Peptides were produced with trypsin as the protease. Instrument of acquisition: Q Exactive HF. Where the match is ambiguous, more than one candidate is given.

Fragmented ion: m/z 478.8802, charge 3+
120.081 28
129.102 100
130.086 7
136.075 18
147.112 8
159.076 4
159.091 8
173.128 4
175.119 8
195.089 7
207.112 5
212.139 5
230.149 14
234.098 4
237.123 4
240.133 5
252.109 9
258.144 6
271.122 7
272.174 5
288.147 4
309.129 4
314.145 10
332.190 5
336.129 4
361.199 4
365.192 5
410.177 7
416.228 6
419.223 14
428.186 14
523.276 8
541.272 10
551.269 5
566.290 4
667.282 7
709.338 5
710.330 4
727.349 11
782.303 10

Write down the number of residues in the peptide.
12 residues.

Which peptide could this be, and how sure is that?
MRTYDDSFSGQK
Estimated probability: 99%

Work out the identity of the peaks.
129.102 is y1-H2O; 120.081 is Imm-F; 136.075 is Imm-Y; 419.223 is y4; 782.303 is b6; 147.112 is y1; 271.122 is b2-NH3; 130.086 is y1-NH3; 667.282 is b5; 258.144 is y2-NH3; 332.190 is y3; 566.290 is y5; 361.199 is a3; 288.147 is b2